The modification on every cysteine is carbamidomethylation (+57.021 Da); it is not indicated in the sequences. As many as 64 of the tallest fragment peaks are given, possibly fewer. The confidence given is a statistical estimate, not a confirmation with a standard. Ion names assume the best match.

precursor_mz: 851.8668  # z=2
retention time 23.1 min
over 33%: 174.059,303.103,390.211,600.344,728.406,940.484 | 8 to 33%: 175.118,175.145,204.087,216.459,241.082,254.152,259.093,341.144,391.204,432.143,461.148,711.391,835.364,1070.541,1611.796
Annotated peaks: y1 +R at 175.118; y4 +SAG at 390.211; y6 +PI at 600.344; y7 +Q at 728.406; y9 +PD at 940.484; b1 +[+42.0106]-M at 174.059; b2 +E at 303.103; b3 +E at 432.143; internal-EE-H2O at 241.082; internal-EE at 259.093; internal-PDQ at 341.144; internal-EESD at 461.148
Potential peptides:
- [+42.0106]-MEESDEPDQPISAGR: 0.99
Molecular formula: C68H107N19O30S; Calculated mass: 1701.7152 Da; Precursor mass error: +2.3 ppm; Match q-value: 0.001; Protein match: Fibrous sheath CABYR-binding protein (FSCB, A0A8U0RW20); Precursor neutral mass: 1701.719 Da; Order taken from the database: S4-E6, P7-D8, P10-I11, S12-G14

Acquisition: The material is from Mustela nigripes. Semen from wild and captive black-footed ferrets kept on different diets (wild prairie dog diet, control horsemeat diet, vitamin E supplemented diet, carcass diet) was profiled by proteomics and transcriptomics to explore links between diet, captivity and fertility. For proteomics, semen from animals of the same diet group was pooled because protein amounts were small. Experimental condition: material: semen (pooled by diet group); method: C18 nanoLC 60 min, Orbitrap Exploris 480, data-dependent acquisition. Digest: trypsin.